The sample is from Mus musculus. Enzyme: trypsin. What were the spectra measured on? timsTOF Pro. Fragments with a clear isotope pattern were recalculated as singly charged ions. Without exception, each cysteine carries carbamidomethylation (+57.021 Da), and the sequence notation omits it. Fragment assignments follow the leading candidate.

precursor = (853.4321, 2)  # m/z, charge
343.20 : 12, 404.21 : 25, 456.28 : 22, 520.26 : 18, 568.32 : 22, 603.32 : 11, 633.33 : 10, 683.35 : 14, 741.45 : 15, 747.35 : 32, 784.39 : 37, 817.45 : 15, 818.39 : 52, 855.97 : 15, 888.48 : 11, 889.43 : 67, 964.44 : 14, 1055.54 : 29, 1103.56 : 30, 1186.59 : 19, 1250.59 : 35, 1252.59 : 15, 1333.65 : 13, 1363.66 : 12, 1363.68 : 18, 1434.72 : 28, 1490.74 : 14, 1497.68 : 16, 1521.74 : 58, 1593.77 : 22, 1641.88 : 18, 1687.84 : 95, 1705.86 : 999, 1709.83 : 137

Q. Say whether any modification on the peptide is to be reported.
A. Yes. Modification list: oxidation on M6 and hydroxyisobutyrylation on K7.

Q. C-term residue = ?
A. Lysine [K].

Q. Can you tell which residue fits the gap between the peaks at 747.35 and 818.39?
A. The separation is 71.04, consistent with alanine (A) at residue mass 71.04.

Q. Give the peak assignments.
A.
  404.21 y4
  747.35 y7
  818.39 y8
  889.43 y9
  1103.56 y10
  1250.59 y11
  1363.68 y12
  1434.72 y13
  1521.74 y14
  343.20 b4
  456.28 b5
  603.32 b6
  817.45 b7
  888.48 b8
  1186.59 y11-CH4SO
  1705.86 p

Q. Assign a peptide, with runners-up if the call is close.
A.
1. IASAIM[Oxidation]K[hydroxyisobutyryl]AADEVAEGK (confidence 0.90)

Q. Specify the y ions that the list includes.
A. y4, y7, y8, y9, y10, y11, y12, y13 and y14.

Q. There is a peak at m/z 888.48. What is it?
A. The identity of the m/z 888.48 peak is b8: the first 8 residues (IASAIMKA), charge 1+.